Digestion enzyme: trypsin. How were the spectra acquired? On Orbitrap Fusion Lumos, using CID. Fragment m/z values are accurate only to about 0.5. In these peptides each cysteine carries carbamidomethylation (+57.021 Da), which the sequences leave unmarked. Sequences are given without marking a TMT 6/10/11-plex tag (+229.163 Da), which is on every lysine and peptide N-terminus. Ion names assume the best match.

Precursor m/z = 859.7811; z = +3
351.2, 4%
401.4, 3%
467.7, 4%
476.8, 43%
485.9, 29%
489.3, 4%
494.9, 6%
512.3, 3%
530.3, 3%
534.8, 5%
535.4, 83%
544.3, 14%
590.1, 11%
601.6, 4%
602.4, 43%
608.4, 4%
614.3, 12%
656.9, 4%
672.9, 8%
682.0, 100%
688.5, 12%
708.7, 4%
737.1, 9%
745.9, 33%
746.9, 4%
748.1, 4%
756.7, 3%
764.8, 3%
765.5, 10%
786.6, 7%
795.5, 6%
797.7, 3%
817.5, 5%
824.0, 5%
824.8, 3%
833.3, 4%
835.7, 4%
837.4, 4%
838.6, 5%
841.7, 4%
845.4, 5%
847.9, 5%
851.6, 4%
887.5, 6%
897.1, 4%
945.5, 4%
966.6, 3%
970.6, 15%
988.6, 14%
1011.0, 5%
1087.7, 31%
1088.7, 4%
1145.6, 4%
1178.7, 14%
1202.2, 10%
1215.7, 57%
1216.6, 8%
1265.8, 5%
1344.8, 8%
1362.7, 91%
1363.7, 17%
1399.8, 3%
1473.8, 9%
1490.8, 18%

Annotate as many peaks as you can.
401.4	y3 +LLR
530.3	y4 +E
688.5	y6 +GT
851.6	y7 +Y
966.6	y8 +D
1178.7	y10 +PD
590.1	y10++
1265.8	y11 +S
1362.7	y12 +P
682.0	y12++
1490.8	y13 +Q
745.9	y13++
795.5	y14++ +V
489.3	b3 +SAT
602.4	b4 +L
786.6	b6 +PS
887.5	b7 +T
1087.7	b9 +TV
544.3	b9++
1215.7	b10 +Q
656.9	b11++ +P
1399.8	b12 +S
945.5	b16++
1145.6	b20++
1202.2	b21++ +L
512.3	y4-H2O
614.3	y5-NH3
672.9	y12-H2O++
1473.8	y13-NH3
737.1	y13-H2O++
970.6	b8-H2O
988.6	b8 or y18++
1088.7	b9 isotope
1216.6	b10 isotope
1363.7	y12 isotope

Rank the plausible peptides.
SATLPSTTVQPSPDDYGTELLR
Estimated confidence: 99%
Alternatives: nothing close